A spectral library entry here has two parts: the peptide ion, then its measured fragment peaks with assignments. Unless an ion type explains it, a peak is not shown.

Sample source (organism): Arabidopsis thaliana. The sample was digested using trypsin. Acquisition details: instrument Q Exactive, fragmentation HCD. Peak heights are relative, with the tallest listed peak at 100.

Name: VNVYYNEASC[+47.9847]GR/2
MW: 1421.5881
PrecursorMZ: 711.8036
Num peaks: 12
175.1189 53 y1
186.1239 11 a2
197.0920 10 b2-17
214.1186 100 b2
232.1405 82 y2
313.1871 46 b3
383.1342 30 y3
470.1667 23 y4
541.2035 25 y5
784.2896 26 y7
947.3524 28 y8
1110.4156 17 y9
Match probability: 90%